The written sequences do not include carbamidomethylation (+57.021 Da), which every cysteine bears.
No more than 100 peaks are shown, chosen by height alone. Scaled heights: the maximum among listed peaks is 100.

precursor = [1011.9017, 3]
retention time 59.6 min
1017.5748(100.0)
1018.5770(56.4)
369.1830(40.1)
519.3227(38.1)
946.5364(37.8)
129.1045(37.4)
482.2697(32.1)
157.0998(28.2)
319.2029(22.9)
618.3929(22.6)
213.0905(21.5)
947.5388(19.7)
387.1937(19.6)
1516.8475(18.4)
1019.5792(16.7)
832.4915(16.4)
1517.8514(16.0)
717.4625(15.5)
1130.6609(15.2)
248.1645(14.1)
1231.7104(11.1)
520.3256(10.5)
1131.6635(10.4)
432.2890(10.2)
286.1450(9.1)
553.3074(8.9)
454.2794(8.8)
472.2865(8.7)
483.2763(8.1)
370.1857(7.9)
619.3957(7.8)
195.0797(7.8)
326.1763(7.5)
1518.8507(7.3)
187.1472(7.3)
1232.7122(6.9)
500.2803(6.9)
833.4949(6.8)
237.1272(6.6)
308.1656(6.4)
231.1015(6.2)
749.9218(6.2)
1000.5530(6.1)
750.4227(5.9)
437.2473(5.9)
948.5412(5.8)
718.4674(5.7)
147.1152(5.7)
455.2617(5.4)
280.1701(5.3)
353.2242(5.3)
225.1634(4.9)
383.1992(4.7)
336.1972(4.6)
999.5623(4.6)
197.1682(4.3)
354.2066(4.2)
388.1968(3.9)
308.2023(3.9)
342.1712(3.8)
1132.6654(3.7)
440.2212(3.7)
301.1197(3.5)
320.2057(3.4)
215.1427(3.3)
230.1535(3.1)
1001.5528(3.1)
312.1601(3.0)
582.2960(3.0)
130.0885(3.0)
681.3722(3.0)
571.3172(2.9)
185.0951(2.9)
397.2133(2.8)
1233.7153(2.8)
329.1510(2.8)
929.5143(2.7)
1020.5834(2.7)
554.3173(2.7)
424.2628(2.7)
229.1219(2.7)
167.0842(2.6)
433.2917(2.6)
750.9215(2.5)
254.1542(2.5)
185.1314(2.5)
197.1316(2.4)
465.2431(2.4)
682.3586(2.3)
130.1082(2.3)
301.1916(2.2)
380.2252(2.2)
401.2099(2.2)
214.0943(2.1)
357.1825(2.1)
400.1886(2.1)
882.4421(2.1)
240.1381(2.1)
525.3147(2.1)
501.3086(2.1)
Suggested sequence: (ac)-AGLITPIVFNAHIKGVETIANDVVSLATK
Assignment confidence: leaning
Other possibilities: AGLITPIVFNAHIK(ac)GVETIANDVVSLATK (doubtful)
Localization is not certain.
Species: Homo sapiens
Measured neutral mass: 3032.683 Da
Ions assigned (best match): 147.1152 y1 | 248.1645 y2 | 319.2029 y3 | 432.2890 y4 | 519.3227 y5 | 618.3929 y6 | 717.4625 y7 | 832.4915 y8 | 946.5364 y9 | 1017.5748 y10 | 1130.6609 y11 | 1231.7104 y12 | 1516.8475 y15 | 129.1045 y1-H2O | 130.0885 y1-NH3 | 230.1535 y2-H2O | 301.1916 y3-H2O | 501.3086 y5-H2O | 929.5143 y9-NH3 | 999.5623 y10-H2O | 1000.5530 y10-NH3 | 500.2803 y10-H2O++ | 749.9218 y15-H2O++ | 157.0998 int. GV | 185.1314 int. IA | 187.1472 int. IT-CO | 197.1316 int. IT-H2O | 213.0905 int. ET-H2O | 215.1427 int. IT | 229.1219 int. VE | 231.1015 int. ET | 286.1450 int. GVE | 301.1197 int. AND | 329.1510 int. NDV | 387.1937 int. GVET | 400.1886 int. ANDV | 401.2099 int. DVVS | 130.1082 y1-H2O isotope | 214.0943 int. ET-H2O isotope | 320.2057 y3 isotope | 388.1968 int. GVET isotope | 433.2917 y4 isotope | 520.3256 y5 isotope | 619.3957 y6 isotope | 718.4674 y7 isotope | 750.4227 y15-H2O++ isotope | 750.9215 y15-H2O++ 2nd isotope | 833.4949 y8 isotope | 947.5388 y9 isotope | 948.5412 y9 2nd isotope | 1001.5528 y10-NH3 isotope | 1018.5770 y10 isotope | 1019.5792 y10 2nd isotope | 1020.5834 y10 3rd isotope | 1131.6635 y11 isotope | 1132.6654 y11 2nd isotope | 1232.7122 y12 isotope | 1233.7153 y12 2nd isotope | 1517.8514 y15 isotope | 1518.8507 y15 2nd isotope

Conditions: The analysed material came from Homo sapiens. Note that fragmentation was by HCD.